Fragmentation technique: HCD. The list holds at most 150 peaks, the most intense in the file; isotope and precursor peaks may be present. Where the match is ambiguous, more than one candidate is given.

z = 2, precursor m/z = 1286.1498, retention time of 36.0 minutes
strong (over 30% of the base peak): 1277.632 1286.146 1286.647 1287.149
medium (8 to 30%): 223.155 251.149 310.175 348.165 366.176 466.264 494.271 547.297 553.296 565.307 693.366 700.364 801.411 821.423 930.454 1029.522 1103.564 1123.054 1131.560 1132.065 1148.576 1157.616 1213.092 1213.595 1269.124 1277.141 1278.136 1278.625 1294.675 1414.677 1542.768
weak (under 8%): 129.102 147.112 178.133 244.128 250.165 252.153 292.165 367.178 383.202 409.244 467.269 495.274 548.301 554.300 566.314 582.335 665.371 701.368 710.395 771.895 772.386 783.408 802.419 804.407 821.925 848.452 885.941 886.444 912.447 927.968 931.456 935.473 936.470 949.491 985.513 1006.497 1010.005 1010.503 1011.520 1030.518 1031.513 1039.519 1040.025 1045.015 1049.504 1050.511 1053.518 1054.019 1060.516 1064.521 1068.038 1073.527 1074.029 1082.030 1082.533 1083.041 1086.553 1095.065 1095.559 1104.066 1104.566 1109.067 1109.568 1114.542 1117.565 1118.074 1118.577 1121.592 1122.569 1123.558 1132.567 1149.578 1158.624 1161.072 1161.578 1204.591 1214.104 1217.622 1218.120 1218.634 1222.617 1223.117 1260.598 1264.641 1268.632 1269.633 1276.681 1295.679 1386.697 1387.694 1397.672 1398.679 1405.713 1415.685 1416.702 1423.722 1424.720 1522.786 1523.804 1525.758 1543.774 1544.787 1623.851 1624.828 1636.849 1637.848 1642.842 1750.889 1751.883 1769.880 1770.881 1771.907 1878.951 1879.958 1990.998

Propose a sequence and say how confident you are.
HLDKAQQNNVEHKVETFSGVYK
Certainty: high, 99%

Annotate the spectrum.
y1-H2O (129.102), y1 (147.112), a2 (223.155), int DK (244.128), b2 (251.149), b2 M+1 (252.153), y2-H2O (292.165), y2 (310.175), b3-H2O (348.165), b3 (366.176), b3 M+1 (367.178), y3 (409.244), y4 (466.264), y4 M+1 (467.269), b4 (494.271), b4 M+1 (495.274), b5-H2O (547.297), b5-H2O M+1 (548.301), y5 (553.296), y5 M+1 (554.300), b5 (565.307), b5 M+1 (566.314), a6 (665.371), b6 (693.366), y6 (700.364), y6 M+1 (701.368), b13++ (771.895), y7-H2O (783.408), y7 (801.411), y7 M+1 (802.419), b7 (821.423), b15++ (885.941), b15++ M+1 (886.444), y8-H2O (912.447), y8 (930.454), y8 M+1 (931.456), b8 (935.473), b8 M+1 (936.470), b17++ (1010.005), b17++ M+1 (1010.503), y9-H2O (1011.520), y9 (1029.522), y9 M+1 (1030.518), y9 M+2 (1031.513), y18++ (1039.519), y18++ M+1 (1040.025), b9 (1049.504), b9 M+1 (1050.511), b18++ (1053.518), b18++ M+1 (1054.019), b19++ (1082.030), b19++ M+1 (1082.533), b19++ M+2 (1083.041), y19++ (1103.564), y19++ M+1 (1104.066), y19++ M+2 (1104.566), b20-NH3++ (1123.054), b20-NH3++ M+1 (1123.558), b20++ (1131.560), b20++ M+1 (1132.065), b20++ M+2 (1132.567), b10 (1148.576), b10 M+1 (1149.578), y10 (1157.616), y10 M+1 (1158.624), y20++ (1161.072), y20++ M+1 (1161.578), b21-NH3++ (1204.591), b21++ (1213.092), b21++ M+1 (1213.595), b21++ M+2 (1214.104), y21++ (1217.622), y21++ M+1 (1218.120), b11-NH3 (1260.598), parent-H2O++ (1277.141), parent++ (1286.146), parent++ M+1 (1286.647), parent++ M+2 (1287.149), y11 (1294.675), y11 M+1 (1295.679), y12-H2O (1405.713), b12 (1414.677), b12 M+1 (1415.685), y12 (1423.722), y12 M+1 (1424.720), y13 (1522.786), b13-NH3 (1525.758), b13 (1542.768), b13 M+1 (1543.774), b13 M+2 (1544.787), b15 (1770.881)